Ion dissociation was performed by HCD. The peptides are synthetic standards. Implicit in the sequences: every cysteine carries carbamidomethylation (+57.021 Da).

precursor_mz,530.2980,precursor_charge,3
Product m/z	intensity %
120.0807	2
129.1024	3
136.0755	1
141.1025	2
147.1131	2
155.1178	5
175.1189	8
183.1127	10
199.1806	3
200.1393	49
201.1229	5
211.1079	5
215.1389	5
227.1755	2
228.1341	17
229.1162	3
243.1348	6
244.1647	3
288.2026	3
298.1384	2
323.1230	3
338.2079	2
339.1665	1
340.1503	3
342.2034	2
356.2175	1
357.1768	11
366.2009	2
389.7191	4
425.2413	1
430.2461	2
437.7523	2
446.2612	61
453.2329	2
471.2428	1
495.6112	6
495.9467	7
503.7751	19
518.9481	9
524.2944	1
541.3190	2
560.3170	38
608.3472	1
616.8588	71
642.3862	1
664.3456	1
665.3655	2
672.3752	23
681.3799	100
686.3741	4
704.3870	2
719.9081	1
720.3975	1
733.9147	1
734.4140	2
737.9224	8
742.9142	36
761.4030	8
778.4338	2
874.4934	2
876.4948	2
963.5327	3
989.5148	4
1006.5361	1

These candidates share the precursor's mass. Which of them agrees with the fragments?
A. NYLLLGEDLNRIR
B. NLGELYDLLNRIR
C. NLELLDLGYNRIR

C
b and y ion matches: 3 for A, 5 for B and 13 for C.

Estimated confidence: 99%
Fragment ions: 136.0755 = imm Y | 175.1189 = y1 | 199.1806 = internal LL-CO | 200.1393 = a2 | 201.1229 = internal LD-CO | 211.1079 = b2-NH3 | 215.1389 = internal LE-CO | 227.1755 = internal LL | 228.1341 = b2 | 229.1162 = internal LD | 243.1348 = internal LE | 288.2026 = y2 | 338.2079 = internal LEL-H2O | 339.1665 = b3-H2O | 340.1503 = b3-NH3 | 342.2034 = internal LLD | 356.2175 = internal LEL | 357.1768 = b3 | 389.7191 = y6²⁺ | 437.7523 = y7-NH3²⁺ | 446.2612 = y7²⁺ | 453.2329 = b4-NH3 | 471.2428 = internal ELLD | 503.7751 = y8²⁺ | 524.2944 = p-H2O³⁺ | 541.3190 = y4-NH3 | 560.3170 = y9²⁺ | 608.3472 = y10-NH3²⁺ | 616.8588 = y10²⁺ | 672.3752 = y11-H2O²⁺ | 681.3799 = y11²⁺ | 704.3870 = y5-NH3 | 737.9224 = y12²⁺ | 761.4030 = y6-NH3 | 778.4338 = y6 | 874.4934 = y7-NH3 | 989.5148 = y8-NH3 | 1006.5361 = y8